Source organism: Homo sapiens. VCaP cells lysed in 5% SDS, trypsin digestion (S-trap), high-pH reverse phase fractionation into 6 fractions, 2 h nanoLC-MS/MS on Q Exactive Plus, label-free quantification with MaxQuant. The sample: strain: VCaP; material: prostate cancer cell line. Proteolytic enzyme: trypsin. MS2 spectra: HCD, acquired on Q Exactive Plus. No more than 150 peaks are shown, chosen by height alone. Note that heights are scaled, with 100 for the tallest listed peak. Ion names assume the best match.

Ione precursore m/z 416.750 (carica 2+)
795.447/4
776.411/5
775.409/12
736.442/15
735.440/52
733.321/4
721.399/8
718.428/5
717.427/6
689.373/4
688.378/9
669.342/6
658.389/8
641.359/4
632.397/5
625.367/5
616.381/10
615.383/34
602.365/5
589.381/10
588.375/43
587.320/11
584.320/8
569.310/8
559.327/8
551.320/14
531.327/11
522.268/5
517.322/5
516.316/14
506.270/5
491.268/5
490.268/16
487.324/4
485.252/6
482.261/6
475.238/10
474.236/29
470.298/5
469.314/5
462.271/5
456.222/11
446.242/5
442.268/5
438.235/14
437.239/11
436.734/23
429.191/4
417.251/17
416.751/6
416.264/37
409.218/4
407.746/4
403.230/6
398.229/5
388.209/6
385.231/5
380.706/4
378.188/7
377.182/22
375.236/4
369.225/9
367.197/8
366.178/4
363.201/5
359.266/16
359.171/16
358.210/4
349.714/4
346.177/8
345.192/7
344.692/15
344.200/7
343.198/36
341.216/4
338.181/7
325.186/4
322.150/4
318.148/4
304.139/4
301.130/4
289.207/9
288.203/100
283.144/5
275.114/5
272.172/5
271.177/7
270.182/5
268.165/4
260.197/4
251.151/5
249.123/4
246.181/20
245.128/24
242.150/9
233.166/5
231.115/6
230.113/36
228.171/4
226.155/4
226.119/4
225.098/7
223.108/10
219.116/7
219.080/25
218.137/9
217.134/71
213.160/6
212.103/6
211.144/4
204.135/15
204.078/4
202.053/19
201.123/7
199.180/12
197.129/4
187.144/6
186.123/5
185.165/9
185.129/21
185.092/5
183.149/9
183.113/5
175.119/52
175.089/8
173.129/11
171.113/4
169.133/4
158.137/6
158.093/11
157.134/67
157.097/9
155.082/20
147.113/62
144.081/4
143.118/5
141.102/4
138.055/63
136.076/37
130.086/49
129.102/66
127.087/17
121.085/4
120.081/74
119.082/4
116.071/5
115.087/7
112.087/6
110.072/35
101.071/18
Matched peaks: imm Q (101.071) | imm F (120.081) | imm F M+1 (121.085) | y1-H2O (129.102) | y1-NH3 (130.086) | y1 (147.113) | a2 (217.134) | a2 M+1 (218.137) | y2-H2O (228.171) | b2 (245.128) | y2 (246.181) | int. TQL-H2O (325.186) | int. QLV (341.216) | int. TQL (343.198) | int. TQL M+1 (344.200) | b3 (346.177) | int. FTQ-H2O (359.171) | y3 (359.266) | int. FTQ (377.182) | int. FTQ M+1 (378.188) | parent-H2O 2+ (407.746) | parent 2+ (416.751) | int. TQLV (442.268) | a4 (446.242) | b4-H2O (456.222) | y4-H2O (469.314) | y4-NH3 (470.298) | b4 (474.236) | b4 M+1 (475.238) | y4 (487.324) | int. FTQL (490.268) | int. FTQL M+1 (491.268) | a5 (559.327) | b5-H2O (569.310) | b5 (587.320) | y5 (588.375) | y5 M+1 (589.381) | y6-H2O (717.427) | y6-H2O M+1 (718.428) | y6 (735.440) | y6 M+1 (736.442)
Putative peptide: PFTQLVK [confident]
Modifications: none
Intensity explained: 39%
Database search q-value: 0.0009
Protein: Serine/threonine-protein kinase MRCK beta (CDC42BPB, Q9Y5S2)
Protein's organism: Homo sapiens